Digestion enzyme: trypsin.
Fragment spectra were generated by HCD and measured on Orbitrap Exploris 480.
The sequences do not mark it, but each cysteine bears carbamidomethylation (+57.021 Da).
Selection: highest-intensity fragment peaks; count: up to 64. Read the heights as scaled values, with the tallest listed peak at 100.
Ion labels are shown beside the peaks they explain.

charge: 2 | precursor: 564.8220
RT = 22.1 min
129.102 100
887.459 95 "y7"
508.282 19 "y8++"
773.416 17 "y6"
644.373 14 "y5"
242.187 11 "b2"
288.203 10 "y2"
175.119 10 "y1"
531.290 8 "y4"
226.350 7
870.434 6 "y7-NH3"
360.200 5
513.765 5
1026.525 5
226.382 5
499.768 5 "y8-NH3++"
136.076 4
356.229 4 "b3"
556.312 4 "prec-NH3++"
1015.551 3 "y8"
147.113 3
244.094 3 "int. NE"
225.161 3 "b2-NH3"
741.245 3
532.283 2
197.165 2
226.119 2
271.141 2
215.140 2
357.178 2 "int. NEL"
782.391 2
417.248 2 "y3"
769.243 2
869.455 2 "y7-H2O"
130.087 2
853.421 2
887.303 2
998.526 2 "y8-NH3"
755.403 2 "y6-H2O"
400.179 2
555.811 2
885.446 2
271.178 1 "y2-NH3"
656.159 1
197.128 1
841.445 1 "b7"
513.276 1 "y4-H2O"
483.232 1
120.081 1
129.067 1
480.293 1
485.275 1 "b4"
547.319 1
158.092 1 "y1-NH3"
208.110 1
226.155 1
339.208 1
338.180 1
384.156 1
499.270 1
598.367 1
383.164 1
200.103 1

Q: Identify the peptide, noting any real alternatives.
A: LKNELNELR
How sure: 99%

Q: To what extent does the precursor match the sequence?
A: The m/z calculates to 564.8222, so the error is -0.4 ppm.

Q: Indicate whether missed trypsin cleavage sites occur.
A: Yes; the enzyme missed 1, after K2.

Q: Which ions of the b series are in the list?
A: b2, b3, b4 and b7.